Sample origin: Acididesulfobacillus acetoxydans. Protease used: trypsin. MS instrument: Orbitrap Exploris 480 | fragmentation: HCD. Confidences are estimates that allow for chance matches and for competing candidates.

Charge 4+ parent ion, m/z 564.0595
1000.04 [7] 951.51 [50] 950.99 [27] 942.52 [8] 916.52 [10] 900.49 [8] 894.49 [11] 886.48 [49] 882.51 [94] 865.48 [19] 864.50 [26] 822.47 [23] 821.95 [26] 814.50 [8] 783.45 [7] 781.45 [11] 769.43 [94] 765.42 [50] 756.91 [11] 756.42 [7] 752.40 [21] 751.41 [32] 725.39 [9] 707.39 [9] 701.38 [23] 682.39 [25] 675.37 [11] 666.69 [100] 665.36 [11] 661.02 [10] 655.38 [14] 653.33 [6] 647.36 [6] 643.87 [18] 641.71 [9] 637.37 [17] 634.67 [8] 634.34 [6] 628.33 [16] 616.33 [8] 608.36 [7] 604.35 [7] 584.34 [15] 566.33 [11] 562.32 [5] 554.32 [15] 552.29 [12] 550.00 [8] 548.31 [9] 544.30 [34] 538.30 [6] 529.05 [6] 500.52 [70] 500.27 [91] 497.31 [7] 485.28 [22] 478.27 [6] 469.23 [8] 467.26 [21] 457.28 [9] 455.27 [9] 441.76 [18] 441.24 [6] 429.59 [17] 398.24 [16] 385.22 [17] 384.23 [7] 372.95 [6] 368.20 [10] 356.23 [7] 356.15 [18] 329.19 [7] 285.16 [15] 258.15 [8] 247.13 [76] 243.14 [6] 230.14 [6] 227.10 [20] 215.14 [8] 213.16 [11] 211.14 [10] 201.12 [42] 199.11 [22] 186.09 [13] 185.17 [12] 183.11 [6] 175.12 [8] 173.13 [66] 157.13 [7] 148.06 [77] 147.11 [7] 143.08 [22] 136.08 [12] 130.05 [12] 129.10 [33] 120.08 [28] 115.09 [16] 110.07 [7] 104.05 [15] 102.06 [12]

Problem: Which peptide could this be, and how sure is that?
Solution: AALPEEIQDAKWILSERQR
Match probability: 99%

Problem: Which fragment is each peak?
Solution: y_16+++ 666.69, y_16++++ 500.27, y_16++++ M+1 500.52, y_12++ 765.42, y_14++ 886.48, y_8++ 544.30, y_15++ 950.99, y_13++ 821.95, y_11++ 701.38, b_2 143.08, internal PEE 356.15, y_10++ 643.87, y_10+++ 429.59, a_2 115.09, imm E 102.06, y_12-NH3++ 756.91, y_13+++ 548.31, y_1 175.12, y_15+++ M+1 634.67, y_9++ 608.36, y_12-H2O++ 756.42, y_3++ 230.14, y_15+++ 634.34